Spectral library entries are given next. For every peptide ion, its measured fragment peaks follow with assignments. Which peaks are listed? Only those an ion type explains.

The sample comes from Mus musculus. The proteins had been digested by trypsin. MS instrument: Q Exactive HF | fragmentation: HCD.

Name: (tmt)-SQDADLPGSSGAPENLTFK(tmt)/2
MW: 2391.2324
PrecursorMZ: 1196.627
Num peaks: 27
199.108 3 PE-CO internal
224.103 2 PGS-H2O internal
227.103 6 PE internal
230.170 67 tag ion
242.114 2 PGS internal
289.207 6 a1
317.202 13 b1
341.145 10 PEN internal
376.275 26 y1
417.266 5 a2
445.261 10 b2
454.229 5 PENL internal
457.204 5 PGSSGA internal
523.345 19 y2
560.288 48 b3
624.392 17 y3
631.325 10 b4
728.340 4 b5-H2O
737.476 7 y4
746.352 100 b5
831.441 6 a6
851.518 5 y5
859.436 23 b6
1077.615 13 y7
1078.617 15 y7+i
1533.808 4 y13
1534.815 7 y13+i
ID confidence: near certain

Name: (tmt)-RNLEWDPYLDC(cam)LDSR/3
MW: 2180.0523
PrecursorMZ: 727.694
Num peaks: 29
133.043 5 Imm-C(cam)
136.076 11 Imm-Y
158.092 10 y1-NH3
159.092 36 Imm-W
175.119 16 y1
233.129 21 PY-CO internal
245.124 9 y2-NH3
250.661 5 b2²⁺
261.123 11 PY internal
262.151 100 y2
276.065 8 DC(cam) internal
371.724 18 b4²⁺
386.271 5 b1
389.149 14 LDC(cam) internal
483.288 13 b2-NH3
489.234 6 DPYL internal
522.277 41 b6²⁺
570.804 5 b7²⁺
596.372 13 b3-NH3
650.293 27 y5
714.446 5 a4
725.415 20 b4-NH3
742.441 14 b4
765.320 12 y6
878.405 11 y7
1026.521 6 b6-NH3
1041.467 7 y8
1043.547 16 b6
1138.520 17 y9
ID confidence: near certain

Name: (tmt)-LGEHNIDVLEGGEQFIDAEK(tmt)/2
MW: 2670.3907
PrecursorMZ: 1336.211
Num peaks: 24
230.170 100 tag ion
252.109 12 HN internal
315.259 12 a1
324.130 4 GEH internal
343.254 19 b1
376.275 45 y1
400.276 13 b2
438.172 9 GEHN internal
480.220 3 HNID internal
501.323 17 a3
529.318 50 b3
638.382 20 a4
666.377 27 b4
752.426 10 a5
780.421 38 b5
865.508 8 a6
893.497 13 b6
991.508 3 b7-NH3
1008.532 40 b7
1079.605 3 a8
1107.599 8 b8
1108.598 9 b8+i
1220.685 3 b9
1221.682 3 b9+i
ID confidence: near certain